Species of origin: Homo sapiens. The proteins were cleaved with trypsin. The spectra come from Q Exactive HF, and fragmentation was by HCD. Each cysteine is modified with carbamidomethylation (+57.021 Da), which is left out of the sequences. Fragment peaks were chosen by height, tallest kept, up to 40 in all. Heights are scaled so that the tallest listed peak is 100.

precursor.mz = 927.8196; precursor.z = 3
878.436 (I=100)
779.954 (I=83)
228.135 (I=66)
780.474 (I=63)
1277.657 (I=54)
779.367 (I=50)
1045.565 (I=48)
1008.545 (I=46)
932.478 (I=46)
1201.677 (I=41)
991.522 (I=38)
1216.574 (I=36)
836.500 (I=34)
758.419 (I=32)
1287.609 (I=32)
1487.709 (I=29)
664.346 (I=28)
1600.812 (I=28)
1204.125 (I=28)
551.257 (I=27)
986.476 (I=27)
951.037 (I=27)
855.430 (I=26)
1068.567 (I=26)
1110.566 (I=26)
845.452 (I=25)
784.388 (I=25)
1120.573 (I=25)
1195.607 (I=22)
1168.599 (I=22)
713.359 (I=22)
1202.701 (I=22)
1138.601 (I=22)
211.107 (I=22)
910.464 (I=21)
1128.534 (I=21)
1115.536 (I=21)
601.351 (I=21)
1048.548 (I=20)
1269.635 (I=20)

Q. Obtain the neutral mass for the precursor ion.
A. That works out to 2780.437 Da: (m/z − 1.00728) × 3.

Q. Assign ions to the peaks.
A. 713.36: y6, 784.39: y7 +A, 855.43: y8 +A, 986.48: y9 +M, 1115.54: y10 +E, 1216.57: y11 +T, 1287.61: y12 +A, 1487.71: y14 +SL, 1600.81: y15 +L, 1168.60: y22 2+, 1204.13: y23 2+ +A, 1277.66: y24 2+ +F, 228.14: b2 +VQ, 1068.57: b10, 1195.61: y23-NH3 2+, 211.11: b2-NH3

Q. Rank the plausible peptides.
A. {"VQFAEALATHILSLATEMAASHLDNK": "almost certain, 99%"}

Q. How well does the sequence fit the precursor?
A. A theoretical m/z of 927.8128 puts the error at +7.3 ppm.